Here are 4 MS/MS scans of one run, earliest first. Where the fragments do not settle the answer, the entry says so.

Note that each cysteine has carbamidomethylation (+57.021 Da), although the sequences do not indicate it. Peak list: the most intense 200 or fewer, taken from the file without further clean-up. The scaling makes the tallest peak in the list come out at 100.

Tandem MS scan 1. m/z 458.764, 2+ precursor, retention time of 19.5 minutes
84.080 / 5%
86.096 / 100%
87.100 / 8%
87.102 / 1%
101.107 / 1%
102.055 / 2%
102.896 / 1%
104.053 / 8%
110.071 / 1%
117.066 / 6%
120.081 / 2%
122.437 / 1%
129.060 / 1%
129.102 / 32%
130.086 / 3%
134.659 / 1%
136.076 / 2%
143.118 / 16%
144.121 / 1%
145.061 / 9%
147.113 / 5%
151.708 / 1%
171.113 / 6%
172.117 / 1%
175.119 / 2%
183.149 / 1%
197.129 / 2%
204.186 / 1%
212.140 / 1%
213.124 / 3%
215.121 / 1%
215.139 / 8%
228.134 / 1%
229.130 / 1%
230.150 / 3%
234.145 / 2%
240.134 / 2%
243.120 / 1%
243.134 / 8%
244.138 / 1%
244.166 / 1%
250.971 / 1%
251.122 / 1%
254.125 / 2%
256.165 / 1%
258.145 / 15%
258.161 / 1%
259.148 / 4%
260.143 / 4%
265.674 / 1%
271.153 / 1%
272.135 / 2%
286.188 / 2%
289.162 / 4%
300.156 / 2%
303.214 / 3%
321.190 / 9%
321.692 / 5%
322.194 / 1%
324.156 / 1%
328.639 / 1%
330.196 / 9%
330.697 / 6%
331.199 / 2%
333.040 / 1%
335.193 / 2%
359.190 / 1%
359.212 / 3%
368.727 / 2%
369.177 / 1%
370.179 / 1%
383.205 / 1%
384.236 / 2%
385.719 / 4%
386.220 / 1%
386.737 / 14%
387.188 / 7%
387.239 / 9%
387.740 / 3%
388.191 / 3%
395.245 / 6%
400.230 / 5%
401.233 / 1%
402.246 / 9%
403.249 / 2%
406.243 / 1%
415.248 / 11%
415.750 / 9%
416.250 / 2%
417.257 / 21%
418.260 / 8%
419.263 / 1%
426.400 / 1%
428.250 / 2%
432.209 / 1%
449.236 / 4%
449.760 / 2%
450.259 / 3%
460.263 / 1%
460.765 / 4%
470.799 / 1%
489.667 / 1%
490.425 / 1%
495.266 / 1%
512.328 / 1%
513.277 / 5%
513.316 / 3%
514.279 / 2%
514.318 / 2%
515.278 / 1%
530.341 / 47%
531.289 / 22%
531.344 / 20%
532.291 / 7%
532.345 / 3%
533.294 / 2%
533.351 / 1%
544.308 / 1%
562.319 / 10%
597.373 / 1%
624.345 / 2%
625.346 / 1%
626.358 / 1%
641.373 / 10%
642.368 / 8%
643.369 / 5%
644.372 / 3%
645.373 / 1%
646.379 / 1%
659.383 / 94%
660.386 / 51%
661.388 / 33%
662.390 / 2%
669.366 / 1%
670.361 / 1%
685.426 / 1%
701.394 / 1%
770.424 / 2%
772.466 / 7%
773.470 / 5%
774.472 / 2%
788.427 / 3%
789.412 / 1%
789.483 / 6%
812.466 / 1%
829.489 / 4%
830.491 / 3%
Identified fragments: 147.113 y_1 +K, 303.214 y_2 +R, 417.257 y_3 +N, 530.341 y_4 +I, 265.674 y_4^2, 659.383 y_5 +E, 330.196 y_5^2, 772.466 y_6 +I, 386.737 y_6^2, 829.489 y_7 +G, 415.248 y_7^2, 145.061 b_2 +SG, 258.145 b_3 +I, 387.188 b_4 +E, 129.102 y_1-H2O, 130.086 y_1-NH3, 286.188 y_2-NH3, 400.230 y_3-NH3, 512.328 y_4-H2O, 513.316 y_4-NH3, 641.373 y_5-H2O, 321.190 y_5-H2O^2, 812.466 y_7-NH3, 406.243 y_7-H2O^2, 240.134 b_3-H2O, 369.177 b_4-H2O, 117.066 a_2, 230.150 a_3, 359.190 a_4, 449.760 precursor-H2O^2, 143.118 int. GI-CO, 171.113 int. GI, 215.139 int. IE-CO, 228.134 int. IN, 243.134 int. IE, 271.153 int. NR, 300.156 int. GIE, 384.236 int. INR, 513.277 int. EINR, 84.080 imm. K-NH3, 86.096 imm. L/I, 101.107 imm. K, 102.055 imm. E, 87.100 imm. L/I isotope, 144.121 int. GI-CO isotope, 172.117 int. GI isotope, 244.138 int. IE isotope, 259.148 b_3 isotope, 321.692 y_5-H2O^2 isotope, 322.194 y_5-H2O^2 2nd isotope, 330.697 y_5^2 isotope, 331.199 y_5^2 2nd isotope, 387.239 y_6^2 isotope, 387.740 y_6^2 2nd isotope, 388.191 b_4 isotope, 401.233 y_3-NH3 isotope, 415.750 y_7^2 isotope, 416.250 y_7^2 2nd isotope, 418.260 y_3 isotope, 419.263 y_3 2nd isotope, 514.279 int. EINR isotope, 514.318 y_4-NH3 isotope, 515.278 int. EINR 2nd isotope, 531.344 y_4 isotope, 532.345 y_4 2nd isotope, 533.351 y_4 3rd isotope, 660.386 y_5 isotope, 661.388 y_5 2nd isotope, 662.390 y_5 3rd isotope, 773.470 y_6 isotope, 774.472 y_6 2nd isotope, 830.491 y_7 isotope
Rank 1: SGIEINRK, 0.99
Monoisotopic mass: 915.5138 Da | Backbone bonds with an ion: 7 of 7 | Species: Prevotella intermedia

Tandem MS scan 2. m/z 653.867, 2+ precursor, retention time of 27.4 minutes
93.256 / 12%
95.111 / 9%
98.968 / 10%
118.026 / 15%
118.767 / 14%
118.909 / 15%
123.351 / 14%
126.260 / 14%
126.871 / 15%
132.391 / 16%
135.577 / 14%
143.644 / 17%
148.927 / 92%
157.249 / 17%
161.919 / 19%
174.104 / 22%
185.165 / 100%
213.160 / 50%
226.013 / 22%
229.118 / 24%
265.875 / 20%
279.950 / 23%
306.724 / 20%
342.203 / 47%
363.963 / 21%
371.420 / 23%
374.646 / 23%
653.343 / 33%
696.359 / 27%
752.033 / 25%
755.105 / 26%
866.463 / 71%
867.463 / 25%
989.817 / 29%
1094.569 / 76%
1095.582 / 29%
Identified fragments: 696.359 y_5, 866.463 y_7 +AV, 1094.569 y_9 +EV, 213.160 b_2 +LV, 342.203 b_3 +E, 185.165 a_2, 867.463 y_7 isotope, 1095.582 y_9 isotope
Rank 1: LVEVAVEEYKK, 0.90
Monoisotopic mass: 1305.7180 Da | Backbone bonds with an ion: 4 of 10

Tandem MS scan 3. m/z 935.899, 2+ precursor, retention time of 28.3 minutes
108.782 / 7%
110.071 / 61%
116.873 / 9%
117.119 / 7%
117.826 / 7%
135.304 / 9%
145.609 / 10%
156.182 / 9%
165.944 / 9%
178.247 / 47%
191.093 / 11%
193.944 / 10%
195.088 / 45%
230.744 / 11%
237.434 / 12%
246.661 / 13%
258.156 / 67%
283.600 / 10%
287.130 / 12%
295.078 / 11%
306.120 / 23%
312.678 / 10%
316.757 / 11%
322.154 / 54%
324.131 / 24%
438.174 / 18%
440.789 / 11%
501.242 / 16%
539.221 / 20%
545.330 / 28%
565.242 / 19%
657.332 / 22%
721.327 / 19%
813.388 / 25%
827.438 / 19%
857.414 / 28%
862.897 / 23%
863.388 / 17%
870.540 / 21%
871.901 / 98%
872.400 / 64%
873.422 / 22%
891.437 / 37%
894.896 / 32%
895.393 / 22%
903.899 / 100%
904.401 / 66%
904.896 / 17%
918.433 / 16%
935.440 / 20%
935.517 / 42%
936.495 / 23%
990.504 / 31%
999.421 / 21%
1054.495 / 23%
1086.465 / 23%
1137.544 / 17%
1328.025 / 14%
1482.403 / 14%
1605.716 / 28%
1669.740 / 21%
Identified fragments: 322.154 y_2 +M[+15.9949]R, 565.242 y_5 +GAD, 721.327 y_7 +GV, 891.437 y_9 +GI, 1054.495 y_10 +Y, 195.088 b_2 +HG, 324.131 b_3 +E, 438.174 b_4 +N, 539.221 b_5 +T, 258.156 y_2-CH4SO, 501.242 y_5-CH4SO, 657.332 y_7-CH4SO, 827.438 y_9-CH4SO, 873.422 y_9-H2O, 990.504 y_10-CH4SO, 1669.740 y_16-CH4SO, 306.120 b_3-H2O, 1086.465 b_10-CH4SO, 903.899 precursor-CH4SO^2, 110.071 imm. H, 904.401 precursor-CH4SO^2 isotope, 904.896 precursor-CH4SO^2 2nd isotope
Rank 1: HGENTMM[+15.9949]YGIGVGADM[+15.9949]R, 0.50 / HGENTM[+15.9949]MYGIGVGADM[+15.9949]R, 0.45
These differ only in where the modification sits.

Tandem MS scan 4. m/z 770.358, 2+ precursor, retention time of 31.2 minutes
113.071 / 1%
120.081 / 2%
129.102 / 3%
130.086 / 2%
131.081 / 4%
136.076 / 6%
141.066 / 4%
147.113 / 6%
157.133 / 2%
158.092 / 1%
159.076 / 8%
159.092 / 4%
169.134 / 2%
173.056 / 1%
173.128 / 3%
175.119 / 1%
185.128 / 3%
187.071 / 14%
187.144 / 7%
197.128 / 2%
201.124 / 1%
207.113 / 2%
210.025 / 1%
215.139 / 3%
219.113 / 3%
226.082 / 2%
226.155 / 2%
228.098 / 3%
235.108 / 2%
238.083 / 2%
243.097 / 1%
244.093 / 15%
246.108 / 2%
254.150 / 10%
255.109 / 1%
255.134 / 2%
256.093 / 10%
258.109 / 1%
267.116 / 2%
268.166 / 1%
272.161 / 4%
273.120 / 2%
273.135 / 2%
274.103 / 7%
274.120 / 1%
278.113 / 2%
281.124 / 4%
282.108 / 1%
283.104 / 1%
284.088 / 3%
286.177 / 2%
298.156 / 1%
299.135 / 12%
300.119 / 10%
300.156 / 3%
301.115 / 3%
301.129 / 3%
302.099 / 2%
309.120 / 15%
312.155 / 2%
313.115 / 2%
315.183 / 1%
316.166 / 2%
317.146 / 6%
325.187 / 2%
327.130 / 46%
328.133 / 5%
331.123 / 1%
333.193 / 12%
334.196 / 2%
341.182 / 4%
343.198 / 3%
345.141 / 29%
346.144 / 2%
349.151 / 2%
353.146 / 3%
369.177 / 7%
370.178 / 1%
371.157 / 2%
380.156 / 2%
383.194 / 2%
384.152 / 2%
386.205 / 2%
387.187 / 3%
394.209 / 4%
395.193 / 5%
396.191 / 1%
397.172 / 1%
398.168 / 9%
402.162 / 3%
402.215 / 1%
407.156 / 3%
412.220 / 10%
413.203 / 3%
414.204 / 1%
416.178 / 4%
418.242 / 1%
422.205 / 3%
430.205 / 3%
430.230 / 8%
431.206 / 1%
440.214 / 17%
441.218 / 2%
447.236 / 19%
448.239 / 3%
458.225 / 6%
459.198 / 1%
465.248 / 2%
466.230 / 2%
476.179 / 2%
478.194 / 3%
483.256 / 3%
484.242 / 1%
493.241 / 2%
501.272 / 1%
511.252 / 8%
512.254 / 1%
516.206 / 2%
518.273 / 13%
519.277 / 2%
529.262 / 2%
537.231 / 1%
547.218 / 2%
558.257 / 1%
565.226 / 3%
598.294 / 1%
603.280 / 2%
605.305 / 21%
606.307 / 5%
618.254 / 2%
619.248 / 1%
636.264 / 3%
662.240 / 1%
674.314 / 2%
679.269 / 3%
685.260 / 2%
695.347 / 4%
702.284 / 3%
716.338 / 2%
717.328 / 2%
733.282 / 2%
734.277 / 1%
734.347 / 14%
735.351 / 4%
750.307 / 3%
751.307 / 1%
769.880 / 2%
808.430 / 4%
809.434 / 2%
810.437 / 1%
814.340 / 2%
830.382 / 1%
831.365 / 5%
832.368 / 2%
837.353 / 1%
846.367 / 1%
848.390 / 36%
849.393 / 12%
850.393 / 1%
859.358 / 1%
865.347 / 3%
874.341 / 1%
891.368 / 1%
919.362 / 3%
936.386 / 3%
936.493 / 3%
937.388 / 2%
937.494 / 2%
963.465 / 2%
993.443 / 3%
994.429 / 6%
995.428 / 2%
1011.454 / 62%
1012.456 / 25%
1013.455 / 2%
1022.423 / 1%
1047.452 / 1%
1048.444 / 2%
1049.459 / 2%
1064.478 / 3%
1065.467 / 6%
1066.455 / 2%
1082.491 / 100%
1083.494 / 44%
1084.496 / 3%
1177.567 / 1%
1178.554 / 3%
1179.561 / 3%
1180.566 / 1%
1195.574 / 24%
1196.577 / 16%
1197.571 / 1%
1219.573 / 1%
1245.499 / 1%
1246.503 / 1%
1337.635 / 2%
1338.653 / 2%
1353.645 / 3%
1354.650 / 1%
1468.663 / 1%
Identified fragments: 147.113 y_1 +K, 333.193 y_2 +W, 447.236 y_3 +N, 518.273 y_4 +A, 605.305 y_5 +S, 734.347 y_6 +E, 848.390 y_7 +N, 1011.454 y_8 +Y, 1082.491 y_9 +A, 1195.574 y_10 +I, 598.294 y_10^2, 1353.645 y_12 +GT, 1468.663 y_13 +D, 187.071 b_2 +AD, 244.093 b_3 +G, 345.141 b_4 +T, 458.225 b_5 +I, 529.262 b_6 +A, 129.102 y_1-H2O, 130.086 y_1-NH3, 315.183 y_2-H2O, 316.166 y_2-NH3, 430.205 y_3-NH3, 716.338 y_6-H2O, 830.382 y_7-H2O, 831.365 y_7-NH3, 993.443 y_8-H2O, 994.429 y_8-NH3, 1064.478 y_9-H2O, 1065.467 y_9-NH3, 1177.567 y_10-H2O, 1178.554 y_10-NH3, 226.082 b_3-H2O, 327.130 b_4-H2O, 440.214 b_5-H2O, 511.252 b_6-H2O, 674.314 b_7-H2O, 159.076 a_2, 317.146 a_4, 430.230 a_5, 157.133 int. IA-CO, 173.056 int. DG, 185.128 int. IA, 187.144 int. TI-CO, 197.128 int. TI-H2O, 207.113 int. AY-CO, 215.139 int. TI, 235.108 int. AY, 254.150 int. GTI-H2O, 255.109 int. SAN-H2O, 256.093 int. DGT-H2O, 268.166 int. TIA-H2O, 272.161 int. GTI, 273.120 int. SAN, 273.135 int. NW-CO, 274.103 int. DGT, 278.113 int. YN, 286.177 int. TIA, 301.129 int. NW, 313.115 int. NES-H2O, 331.123 int. NES, 343.198 int. GTIA, 349.151 int. AYN, 387.187 int. DGTI, 402.162 int. NESA, 407.156 int. YNE, 459.198 int. SANW, 478.194 int. AYNE, 136.076 imm. Y, 159.092 imm. W, 328.133 b_4-H2O isotope, 334.196 y_2 isotope, 346.144 b_4 isotope, 431.206 y_3-NH3 isotope, 441.218 b_5-H2O isotope, 448.239 y_3 isotope, 512.254 b_6-H2O isotope, 519.277 y_4 isotope, 606.307 y_5 isotope, 735.351 y_6 isotope, 832.368 y_7-NH3 isotope, 849.393 y_7 isotope, 850.393 y_7 2nd isotope, 995.428 y_8-NH3 isotope, 1012.456 y_8 isotope, 1013.455 y_8 2nd isotope, 1083.494 y_9 isotope, 1084.496 y_9 2nd isotope, 1179.561 y_10-NH3 isotope, 1180.566 y_10-NH3 2nd isotope, 1196.577 y_10 isotope, 1197.571 y_10 2nd isotope, 1354.650 y_12 isotope
Rank 1: ADGTIAYNESANWK, 0.99
Monoisotopic mass: 1538.7001 Da | Backbone bonds with an ion: 13 of 13

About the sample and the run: Biological source: Prevotella intermedia ATCC 25611 = DSM 20706. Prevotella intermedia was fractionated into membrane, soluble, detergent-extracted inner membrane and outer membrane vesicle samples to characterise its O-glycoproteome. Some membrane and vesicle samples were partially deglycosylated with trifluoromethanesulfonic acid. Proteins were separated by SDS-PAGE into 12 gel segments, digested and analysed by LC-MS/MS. Experimental condition: strain: ATCC 25611. Protein digestion was performed with trypsin. Mass spectrometer used: Orbitrap Fusion Lumos.